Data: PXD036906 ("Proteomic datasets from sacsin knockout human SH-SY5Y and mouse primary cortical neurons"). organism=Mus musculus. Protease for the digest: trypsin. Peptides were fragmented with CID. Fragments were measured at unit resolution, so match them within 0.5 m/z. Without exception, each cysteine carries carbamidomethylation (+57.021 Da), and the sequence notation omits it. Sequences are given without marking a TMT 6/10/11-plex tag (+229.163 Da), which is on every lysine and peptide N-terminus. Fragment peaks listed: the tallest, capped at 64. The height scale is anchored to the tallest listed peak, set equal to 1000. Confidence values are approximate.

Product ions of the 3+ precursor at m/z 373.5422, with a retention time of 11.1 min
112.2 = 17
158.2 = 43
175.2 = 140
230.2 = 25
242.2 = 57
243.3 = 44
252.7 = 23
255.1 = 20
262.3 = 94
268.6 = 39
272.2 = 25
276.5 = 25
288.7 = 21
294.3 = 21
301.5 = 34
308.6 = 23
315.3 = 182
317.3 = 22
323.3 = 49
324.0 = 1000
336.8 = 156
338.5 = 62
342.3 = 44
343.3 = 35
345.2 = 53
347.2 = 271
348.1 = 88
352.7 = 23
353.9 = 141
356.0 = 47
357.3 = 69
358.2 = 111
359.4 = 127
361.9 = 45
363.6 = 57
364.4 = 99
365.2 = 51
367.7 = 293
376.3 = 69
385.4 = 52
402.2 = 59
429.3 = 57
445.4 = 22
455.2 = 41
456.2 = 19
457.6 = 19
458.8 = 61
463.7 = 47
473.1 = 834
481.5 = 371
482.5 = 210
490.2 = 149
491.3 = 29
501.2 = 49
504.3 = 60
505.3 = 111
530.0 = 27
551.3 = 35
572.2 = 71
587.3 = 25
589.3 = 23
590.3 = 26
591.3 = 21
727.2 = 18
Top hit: QDRDLSR
How sure: fairly confident, 90%
Modified residues: only the fixed ones | Molecular formula: C42[13C]4H80N15[15N]O16 | Theoretical neutral mass: 1117.6043 Da | Bond coverage: 5 of 6 | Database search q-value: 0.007 | Protein match: Afadin (Afdn, Q9QZQ1) | Residues: 704-710 | Protein's organism: Mus musculus | Measured neutral mass: 1117.605 Da
Fragment ions:
112.2 = 17 "unassigned"
158.2 = 43 "unassigned"
175.2 = 140 "y1"
230.2 = 25 "unassigned"
242.2 = 57 "unassigned"
243.3 = 44 "unassigned"
252.7 = 23 "unassigned"
255.1 = 20 "unassigned"
262.3 = 94 "y2"
268.6 = 39 "unassigned"
272.2 = 25 "unassigned"
276.5 = 25 "unassigned"
288.7 = 21 "unassigned"
294.3 = 21 "unassigned"
301.5 = 34 "unassigned"
308.6 = 23 "unassigned"
315.3 = 182 "b3++ or y5-NH3++"
317.3 = 22 "unassigned"
323.3 = 49 "unassigned"
324.0 = 1000 "y5++"
336.8 = 156 "unassigned"
338.5 = 62 "unassigned"
342.3 = 44 "unassigned"
343.3 = 35 "unassigned"
345.2 = 53 "unassigned"
347.2 = 271 "unassigned"
348.1 = 88 "unassigned"
352.7 = 23 "unassigned"
353.9 = 141 "unassigned"
356.0 = 47 "unassigned"
357.3 = 69 "unassigned"
358.2 = 111 "b1"
359.4 = 127 "unassigned"
361.9 = 45 "unassigned"
363.6 = 57 "unassigned"
364.4 = 99 "unassigned"
365.2 = 51 "unassigned"
367.7 = 293 "p-H2O+++"
376.3 = 69 "unassigned"
385.4 = 52 "unassigned"
402.2 = 59 "unassigned"
429.3 = 57 "unassigned"
445.4 = 22 "unassigned"
455.2 = 41 "unassigned"
456.2 = 19 "unassigned"
457.6 = 19 "unassigned"
458.8 = 61 "unassigned"
463.7 = 47 "unassigned"
473.1 = 834 "b2 or b6++"
481.5 = 371 "unassigned"
482.5 = 210 "unassigned"
490.2 = 149 "y4"
491.3 = 29 "y4 isotope"
501.2 = 49 "unassigned"
504.3 = 60 "unassigned"
505.3 = 111 "unassigned"
530.0 = 27 "unassigned"
551.3 = 35 "unassigned"
572.2 = 71 "unassigned"
587.3 = 25 "unassigned"
589.3 = 23 "unassigned"
590.3 = 26 "unassigned"
591.3 = 21 "unassigned"
727.2 = 18 "unassigned"